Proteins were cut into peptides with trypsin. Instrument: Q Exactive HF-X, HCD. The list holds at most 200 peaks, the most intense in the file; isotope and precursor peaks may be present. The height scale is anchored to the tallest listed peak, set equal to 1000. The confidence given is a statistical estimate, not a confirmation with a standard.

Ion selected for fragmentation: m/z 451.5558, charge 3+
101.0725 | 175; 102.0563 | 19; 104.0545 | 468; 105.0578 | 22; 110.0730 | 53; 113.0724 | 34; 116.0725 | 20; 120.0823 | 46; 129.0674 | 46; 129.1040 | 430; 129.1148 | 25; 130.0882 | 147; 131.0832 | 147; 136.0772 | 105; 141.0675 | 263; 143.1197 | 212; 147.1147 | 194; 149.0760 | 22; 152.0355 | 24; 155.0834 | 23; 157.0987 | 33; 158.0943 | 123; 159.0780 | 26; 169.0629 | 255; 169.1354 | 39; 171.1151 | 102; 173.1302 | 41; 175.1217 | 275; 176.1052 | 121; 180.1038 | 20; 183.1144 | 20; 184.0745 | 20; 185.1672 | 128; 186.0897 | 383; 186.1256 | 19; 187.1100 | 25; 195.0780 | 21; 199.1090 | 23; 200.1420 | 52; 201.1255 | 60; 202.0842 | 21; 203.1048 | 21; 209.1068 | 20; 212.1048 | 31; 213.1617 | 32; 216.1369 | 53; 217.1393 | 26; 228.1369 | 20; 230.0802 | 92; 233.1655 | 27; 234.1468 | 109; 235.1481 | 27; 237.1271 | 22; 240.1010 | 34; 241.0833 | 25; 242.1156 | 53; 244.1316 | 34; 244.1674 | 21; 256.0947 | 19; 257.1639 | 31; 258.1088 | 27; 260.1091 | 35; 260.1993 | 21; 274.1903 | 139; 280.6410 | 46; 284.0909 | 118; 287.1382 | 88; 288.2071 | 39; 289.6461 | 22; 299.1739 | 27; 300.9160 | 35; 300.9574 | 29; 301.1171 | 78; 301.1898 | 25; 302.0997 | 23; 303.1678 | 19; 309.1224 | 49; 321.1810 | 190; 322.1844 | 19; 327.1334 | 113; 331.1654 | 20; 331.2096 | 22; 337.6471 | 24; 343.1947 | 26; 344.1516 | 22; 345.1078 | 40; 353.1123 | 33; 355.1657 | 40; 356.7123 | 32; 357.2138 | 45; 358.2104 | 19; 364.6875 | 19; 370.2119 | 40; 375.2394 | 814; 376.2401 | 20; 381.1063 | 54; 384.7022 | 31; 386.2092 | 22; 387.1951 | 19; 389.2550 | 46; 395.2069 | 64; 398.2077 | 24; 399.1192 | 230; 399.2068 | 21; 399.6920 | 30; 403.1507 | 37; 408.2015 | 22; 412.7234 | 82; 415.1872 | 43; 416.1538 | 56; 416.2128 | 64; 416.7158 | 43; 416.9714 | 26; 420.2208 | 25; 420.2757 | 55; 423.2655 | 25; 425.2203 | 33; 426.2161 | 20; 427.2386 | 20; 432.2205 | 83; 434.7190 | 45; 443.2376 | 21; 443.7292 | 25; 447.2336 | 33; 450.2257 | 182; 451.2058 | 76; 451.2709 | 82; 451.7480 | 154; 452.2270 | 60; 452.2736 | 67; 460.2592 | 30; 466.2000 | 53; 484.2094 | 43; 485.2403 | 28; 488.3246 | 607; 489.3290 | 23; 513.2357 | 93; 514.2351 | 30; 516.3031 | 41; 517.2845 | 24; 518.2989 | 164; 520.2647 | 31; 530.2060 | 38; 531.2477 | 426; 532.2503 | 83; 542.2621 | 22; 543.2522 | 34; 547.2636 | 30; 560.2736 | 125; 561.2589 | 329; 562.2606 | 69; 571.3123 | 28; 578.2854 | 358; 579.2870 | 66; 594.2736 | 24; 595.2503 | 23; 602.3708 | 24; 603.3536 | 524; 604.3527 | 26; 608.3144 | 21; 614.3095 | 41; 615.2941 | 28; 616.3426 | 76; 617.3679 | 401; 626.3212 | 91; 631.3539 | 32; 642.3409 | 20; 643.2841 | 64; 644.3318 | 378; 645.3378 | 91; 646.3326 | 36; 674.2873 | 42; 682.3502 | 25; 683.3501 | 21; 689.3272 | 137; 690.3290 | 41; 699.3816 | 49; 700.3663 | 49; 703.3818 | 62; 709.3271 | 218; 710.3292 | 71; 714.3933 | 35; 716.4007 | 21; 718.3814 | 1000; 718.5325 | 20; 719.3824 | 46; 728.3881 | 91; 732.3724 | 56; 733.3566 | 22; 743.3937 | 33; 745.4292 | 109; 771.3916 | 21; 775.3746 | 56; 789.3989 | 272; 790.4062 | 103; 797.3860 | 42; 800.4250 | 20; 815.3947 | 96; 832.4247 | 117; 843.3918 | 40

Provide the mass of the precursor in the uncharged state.
Applying (m/z − 1.00728) × 3 yields 1351.646 Da.

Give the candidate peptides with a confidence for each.
KTADDLMQESSK
Conf.: 99%

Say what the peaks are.
147.1147 -> y1 +K | 234.1468 -> y2 +S | 321.1810 -> y3 +S | 578.2854 -> y5 +QE | 289.6461 -> y5++ | 709.3271 -> y6 +M | 355.1657 -> y6++ | 301.1898 -> b3 +KTA | 531.2477 -> b5 +DD | 644.3318 -> b6 +L | 775.3746 -> b7 +M | 129.1040 -> y1-H2O | 130.0882 -> y1-NH3 | 216.1369 -> y2-H2O | 303.1678 -> y3-H2O | 560.2736 -> y5-H2O | 561.2589 -> y5-NH3 | 280.6410 -> y5-H2O++ | 398.2077 -> b4-H2O | 513.2357 -> b5-H2O | 626.3212 -> b6-H2O | 302.0997 -> internal-ADD | 344.1516 -> internal-DDL | 403.1507 -> internal-TADD | 415.1872 -> internal-ADDL | 101.0725 -> imm(Q) | 102.0563 -> imm(E) | 104.0545 -> imm(M) | 105.0578 -> imm(M) 13C | 235.1481 -> y2 13C | 322.1844 -> y3 13C | 514.2351 -> b5-H2O 13C | 532.2503 -> b5 13C | 562.2606 -> y5-NH3 13C | 579.2870 -> y5 13C | 645.3378 -> b6 13C | 710.3292 -> y6 13C
Looks chimeric with: ANDDITVR [z=2] - 175.1217 -> y1 | 186.0897 -> b2 | 274.1903 -> y2 | 301.1171 -> b3 | 375.2394 -> y3 | 488.3246 -> y4 | 603.3536 -> y5 | 718.3814 -> y6 | 832.4247 -> y7